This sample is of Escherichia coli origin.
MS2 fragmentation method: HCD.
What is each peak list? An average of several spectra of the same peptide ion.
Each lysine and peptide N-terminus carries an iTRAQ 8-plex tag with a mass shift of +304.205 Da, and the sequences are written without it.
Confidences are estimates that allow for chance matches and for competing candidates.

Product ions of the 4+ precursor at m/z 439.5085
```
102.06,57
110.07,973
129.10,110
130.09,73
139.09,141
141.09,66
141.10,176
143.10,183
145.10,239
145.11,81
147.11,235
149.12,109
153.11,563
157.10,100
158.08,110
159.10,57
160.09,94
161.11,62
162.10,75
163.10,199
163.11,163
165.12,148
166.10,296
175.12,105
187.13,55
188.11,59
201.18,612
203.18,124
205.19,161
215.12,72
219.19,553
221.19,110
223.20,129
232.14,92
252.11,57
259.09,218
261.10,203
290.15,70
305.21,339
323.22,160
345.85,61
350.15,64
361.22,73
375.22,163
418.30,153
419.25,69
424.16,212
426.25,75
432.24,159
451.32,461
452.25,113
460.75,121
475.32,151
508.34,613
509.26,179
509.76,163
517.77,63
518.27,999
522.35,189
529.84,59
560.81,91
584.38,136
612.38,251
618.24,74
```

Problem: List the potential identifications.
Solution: IGHHNGDIVGK
ID confidence: 99%

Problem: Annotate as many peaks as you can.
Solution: Imm-H 110.07, tag ion 305.21, b7³⁺ 345.85, b4²⁺ 375.22, b1 418.30, internal HNGD 424.16, b5²⁺ 432.24, y1 451.32, b6²⁺ 460.75, b2 475.32, y2 508.34, b7-H2O²⁺ 509.26, b7-NH3²⁺ 509.76, b7²⁺ 518.27, a3 584.38, b3 612.38